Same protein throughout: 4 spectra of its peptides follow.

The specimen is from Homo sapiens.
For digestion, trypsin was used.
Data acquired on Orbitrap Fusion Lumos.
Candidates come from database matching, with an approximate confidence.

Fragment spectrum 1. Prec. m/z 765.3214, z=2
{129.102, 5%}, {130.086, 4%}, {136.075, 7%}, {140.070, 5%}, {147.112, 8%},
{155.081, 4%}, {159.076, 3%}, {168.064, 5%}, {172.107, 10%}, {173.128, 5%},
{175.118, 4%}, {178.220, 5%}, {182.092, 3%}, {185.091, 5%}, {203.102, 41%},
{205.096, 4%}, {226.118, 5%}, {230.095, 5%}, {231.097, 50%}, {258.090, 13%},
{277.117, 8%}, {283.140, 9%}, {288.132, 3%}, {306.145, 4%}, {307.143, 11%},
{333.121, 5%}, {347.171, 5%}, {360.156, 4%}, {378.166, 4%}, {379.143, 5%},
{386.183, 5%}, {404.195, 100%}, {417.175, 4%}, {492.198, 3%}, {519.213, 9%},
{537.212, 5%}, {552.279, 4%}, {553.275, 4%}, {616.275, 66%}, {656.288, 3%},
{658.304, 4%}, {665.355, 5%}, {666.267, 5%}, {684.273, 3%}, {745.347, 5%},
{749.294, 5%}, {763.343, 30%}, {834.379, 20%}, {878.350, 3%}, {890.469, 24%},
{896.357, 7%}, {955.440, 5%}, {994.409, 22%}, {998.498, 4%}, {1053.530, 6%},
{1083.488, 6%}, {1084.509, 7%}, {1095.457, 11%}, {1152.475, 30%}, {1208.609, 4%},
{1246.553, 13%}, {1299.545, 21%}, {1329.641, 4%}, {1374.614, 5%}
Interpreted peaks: 129.102 is y_1-H2O, 130.086 is y_1-NH3, 147.112 is y_1, 159.076 is internal GT, 203.102 is a_2, 205.096 is internal FG, 230.095 is internal PC[Carbamidomethyl]-CO, 231.097 is b_2, 258.090 is internal PC[Carbamidomethyl], 277.117 is internal EF, 288.132 is internal FGT-H2O, 306.145 is internal FGT, 307.143 is y_2, 333.121 is internal TC[Carbamidomethyl]A, 360.156 is b_3-H2O, 378.166 is b_3, 379.143 is internal C[Carbamidomethyl]AF, 386.183 is y_3-H2O, 404.195 is y_3, 417.175 is b_4-H2O, 616.275 is y_5, 749.294 is b_7-H2O, 763.343 is y_6, 834.379 is y_7, 896.357 is b_8-H2O, 994.409 is y_8, 1095.457 is y_9, 1152.475 is y_10, 1299.545 is y_11
Plausible peptides:
#1 TEFGTC[Carbamidomethyl]AFPDPC[Carbamidomethyl]K (99%)

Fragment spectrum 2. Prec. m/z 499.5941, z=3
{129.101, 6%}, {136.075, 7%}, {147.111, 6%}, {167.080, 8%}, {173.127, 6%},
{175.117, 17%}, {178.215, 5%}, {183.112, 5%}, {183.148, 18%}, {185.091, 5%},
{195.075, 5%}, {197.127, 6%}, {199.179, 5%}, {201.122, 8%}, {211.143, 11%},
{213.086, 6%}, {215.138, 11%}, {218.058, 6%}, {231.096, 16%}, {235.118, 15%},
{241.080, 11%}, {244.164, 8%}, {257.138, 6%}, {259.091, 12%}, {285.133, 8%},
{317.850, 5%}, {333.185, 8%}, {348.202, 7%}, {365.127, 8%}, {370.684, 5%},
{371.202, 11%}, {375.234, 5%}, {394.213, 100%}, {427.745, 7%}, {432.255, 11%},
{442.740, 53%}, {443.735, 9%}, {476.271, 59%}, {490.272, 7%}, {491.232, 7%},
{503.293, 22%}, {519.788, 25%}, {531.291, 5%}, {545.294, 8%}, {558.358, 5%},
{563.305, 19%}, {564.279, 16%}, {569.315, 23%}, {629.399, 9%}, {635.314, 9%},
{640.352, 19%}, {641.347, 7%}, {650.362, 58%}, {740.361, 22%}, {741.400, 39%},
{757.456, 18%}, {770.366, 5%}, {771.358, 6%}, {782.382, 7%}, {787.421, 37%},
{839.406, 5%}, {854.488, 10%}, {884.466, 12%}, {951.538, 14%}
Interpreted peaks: 175.117 is y_1, 231.096 is a_2, 241.080 is b_2-H2O, 259.091 is b_2, 333.185 is y_3, 371.202 is y_7++, 427.745 is y_8++, 432.255 is y_4, 476.271 is y_9++, 519.788 is y_10++, 563.305 is y_11++, 569.315 is y_5, 640.352 is y_6, 741.400 is y_7, 839.406 is b_8-H2O, 854.488 is y_8, 951.538 is y_9
Plausible peptides:
#1 EELSSPLTAHVTGR (99%)

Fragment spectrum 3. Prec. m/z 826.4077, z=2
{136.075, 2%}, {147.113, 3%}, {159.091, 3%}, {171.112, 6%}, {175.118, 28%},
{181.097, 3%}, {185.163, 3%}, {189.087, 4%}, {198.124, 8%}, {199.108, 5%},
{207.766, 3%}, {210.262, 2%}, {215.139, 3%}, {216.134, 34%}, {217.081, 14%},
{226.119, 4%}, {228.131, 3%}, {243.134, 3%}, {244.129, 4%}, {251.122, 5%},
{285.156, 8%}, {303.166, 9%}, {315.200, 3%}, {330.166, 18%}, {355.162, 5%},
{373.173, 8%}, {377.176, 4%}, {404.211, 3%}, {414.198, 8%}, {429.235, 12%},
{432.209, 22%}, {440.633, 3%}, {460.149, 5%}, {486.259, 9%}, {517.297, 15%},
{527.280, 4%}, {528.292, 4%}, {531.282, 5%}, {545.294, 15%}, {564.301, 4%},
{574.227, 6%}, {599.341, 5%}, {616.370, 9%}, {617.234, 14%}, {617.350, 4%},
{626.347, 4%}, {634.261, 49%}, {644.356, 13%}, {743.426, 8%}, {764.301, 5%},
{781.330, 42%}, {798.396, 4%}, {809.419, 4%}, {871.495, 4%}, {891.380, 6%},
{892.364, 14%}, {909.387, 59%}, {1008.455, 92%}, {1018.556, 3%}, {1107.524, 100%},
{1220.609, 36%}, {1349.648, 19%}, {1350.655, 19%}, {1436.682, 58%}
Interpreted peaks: 175.118 is y_1, 189.087 is internal SE-CO, 198.124 is b_2-H2O, 199.108 is b_2-NH3, 215.139 is internal EI-CO, 216.134 is b_2, 217.081 is internal SE, 243.134 is internal EI, 285.156 is b_3-H2O, 303.166 is b_3, 330.166 is internal SEI, 377.176 is y_3, 404.211 is a_4, 414.198 is b_4-H2O, 429.235 is internal SEIV, 432.209 is b_4, 460.149 is internal PC[Carbamidomethyl]SD, 517.297 is a_5, 527.280 is b_5-H2O, 545.294 is b_5, 616.370 is a_6, 617.234 is y_5-NH3, 626.347 is b_6-H2O, 634.261 is y_5, 644.356 is b_6, 743.426 is b_7, 764.301 is y_6-NH3, 781.330 is y_6, 871.495 is b_8, 891.380 is y_7-H2O, 892.364 is y_7-NH3, 909.387 is y_7, 1008.455 is y_8, 1018.556 is b_9, 1107.524 is y_9, 1220.609 is y_10, 1349.648 is y_11, 1350.655 is y_11 isotope, 1436.682 is y_12
Plausible peptides:
#1 SKSEIVVQFPC[Carbamidomethyl]SDR (99%)

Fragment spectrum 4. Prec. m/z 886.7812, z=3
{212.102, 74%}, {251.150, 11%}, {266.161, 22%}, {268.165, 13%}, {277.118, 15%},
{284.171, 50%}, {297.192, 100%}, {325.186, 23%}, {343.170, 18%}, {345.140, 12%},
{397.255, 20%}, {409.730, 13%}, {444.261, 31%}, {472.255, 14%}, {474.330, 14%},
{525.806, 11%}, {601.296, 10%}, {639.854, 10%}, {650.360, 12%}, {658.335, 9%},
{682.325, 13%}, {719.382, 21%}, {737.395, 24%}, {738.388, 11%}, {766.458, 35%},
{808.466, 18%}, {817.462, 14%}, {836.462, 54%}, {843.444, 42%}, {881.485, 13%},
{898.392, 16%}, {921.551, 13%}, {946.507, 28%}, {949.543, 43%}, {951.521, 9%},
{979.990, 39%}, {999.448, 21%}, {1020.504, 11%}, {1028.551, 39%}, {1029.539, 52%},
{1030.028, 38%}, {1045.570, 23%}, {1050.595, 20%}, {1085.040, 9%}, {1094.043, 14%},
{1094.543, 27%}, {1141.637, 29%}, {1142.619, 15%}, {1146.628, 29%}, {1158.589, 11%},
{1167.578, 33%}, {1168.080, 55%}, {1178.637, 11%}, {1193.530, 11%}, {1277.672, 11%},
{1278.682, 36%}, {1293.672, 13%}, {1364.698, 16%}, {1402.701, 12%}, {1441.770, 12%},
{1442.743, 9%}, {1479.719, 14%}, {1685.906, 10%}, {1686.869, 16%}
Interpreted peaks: 212.102 is b_3, 266.161 is y_2-H2O, 268.165 is internal PGL, 284.171 is y_2, 297.192 is a_4, 325.186 is b_4, 397.255 is y_3, 444.261 is a_5, 472.255 is b_5, 601.296 is b_6, 639.854 is y_11++, 658.335 is internal PFYHL, 766.458 is y_7, 843.444 is y_14++, 881.485 is y_8, 979.990 is y_17++, 1028.551 is y_9, 1085.040 is y_19-H2O++, 1094.043 is y_19++, 1094.543 is y_19++ isotope, 1141.637 is y_10, 1167.578 is y_20++, 1168.080 is y_20++ isotope, 1278.682 is y_11, 1441.770 is y_12
Plausible peptides:
#1 GPGLFEVGSEPFYHLFDGQALLHK (99%)

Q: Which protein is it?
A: Retinoid isomerohydrolase (RPE65, Q16518).

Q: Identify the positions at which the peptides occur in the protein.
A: EELSSPLTAHVTGR (20-33), GPGLFEVGSEPFYHLFDGQALLHK (46-69), TEFGTCAFPDPCK (101-113), SKSEIVVQFPCSDR (221-234).

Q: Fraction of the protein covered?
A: The protein has 533 residues and they cover 65 of them (12%).